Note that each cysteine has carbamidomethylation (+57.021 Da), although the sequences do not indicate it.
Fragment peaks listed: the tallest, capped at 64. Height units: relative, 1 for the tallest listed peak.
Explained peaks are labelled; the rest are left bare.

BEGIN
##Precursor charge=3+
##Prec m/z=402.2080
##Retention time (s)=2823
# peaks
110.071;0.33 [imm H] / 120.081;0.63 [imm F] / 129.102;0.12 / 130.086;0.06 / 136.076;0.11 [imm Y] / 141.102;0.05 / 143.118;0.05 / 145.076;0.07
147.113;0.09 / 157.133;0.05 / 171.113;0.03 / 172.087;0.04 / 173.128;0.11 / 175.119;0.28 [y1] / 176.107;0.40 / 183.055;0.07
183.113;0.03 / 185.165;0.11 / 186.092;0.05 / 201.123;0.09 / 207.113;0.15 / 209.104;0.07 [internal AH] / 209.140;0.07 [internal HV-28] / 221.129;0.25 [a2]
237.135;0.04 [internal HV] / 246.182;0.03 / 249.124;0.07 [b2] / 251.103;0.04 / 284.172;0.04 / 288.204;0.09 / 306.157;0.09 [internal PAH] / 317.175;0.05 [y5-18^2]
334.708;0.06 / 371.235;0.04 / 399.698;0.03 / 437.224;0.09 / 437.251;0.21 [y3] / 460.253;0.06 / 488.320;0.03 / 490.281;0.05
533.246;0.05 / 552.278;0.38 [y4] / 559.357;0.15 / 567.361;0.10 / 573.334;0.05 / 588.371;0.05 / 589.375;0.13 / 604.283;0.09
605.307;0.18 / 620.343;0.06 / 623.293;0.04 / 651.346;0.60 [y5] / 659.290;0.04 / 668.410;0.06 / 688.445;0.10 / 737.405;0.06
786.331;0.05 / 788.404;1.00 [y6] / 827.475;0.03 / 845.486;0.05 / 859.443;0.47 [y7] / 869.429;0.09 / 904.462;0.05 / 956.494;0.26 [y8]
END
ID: FTPAHVDYVR, 0.99
Elemental formula: C56H81N15O15
Intensity explained: 58%
Bonds covered: 7 of 9
Measured neutral mass: 1203.602 Da
Residues the ladder does not order: F1-T2, Y8-V9

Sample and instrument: For digestion, trypsin was used. Acquisition instrument: Orbitrap Exploris 480.